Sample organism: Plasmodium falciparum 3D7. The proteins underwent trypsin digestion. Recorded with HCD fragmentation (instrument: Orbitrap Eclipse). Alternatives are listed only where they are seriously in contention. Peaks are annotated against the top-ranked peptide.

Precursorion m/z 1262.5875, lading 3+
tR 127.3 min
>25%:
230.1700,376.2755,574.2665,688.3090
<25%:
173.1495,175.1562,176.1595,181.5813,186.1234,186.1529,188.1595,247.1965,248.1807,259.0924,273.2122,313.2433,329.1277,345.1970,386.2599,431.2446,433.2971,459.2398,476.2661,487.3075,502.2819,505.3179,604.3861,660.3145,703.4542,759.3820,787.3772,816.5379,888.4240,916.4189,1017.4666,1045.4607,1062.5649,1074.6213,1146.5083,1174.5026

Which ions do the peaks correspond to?
376.2755 y_1 +K[TMT6plex], 505.3179 y_2 +E, 604.3861 y_3 +V, 703.4542 y_4 +V, 816.5379 y_5 +L, 1074.6213 y_7 +EE, 345.1970 b_1 +[TMT6plex]-D, 459.2398 b_2 +N, 574.2665 b_3 +D, 688.3090 b_4 +N, 787.3772 b_5 +V, 916.4189 b_6 +E, 1045.4607 b_7 +E, 1174.5026 b_8 +E, 487.3075 y_2-H2O, 431.2446 a_2, 660.3145 a_4, 759.3820 a_5, 888.4240 a_6, 1017.4666 a_7, 1146.5083 a_8, 259.0924 int. EE, 329.1277 int. PAC[Carbamidomethyl], 230.1700 cleaved tag

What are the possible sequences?
  [TMT6plex]-DNDNVEEEPAC[Carbamidomethyl]FLK[TMT6plex]DT[Phospho]T[Phospho]DEELVVEK[TMT6plex]	confident, 99%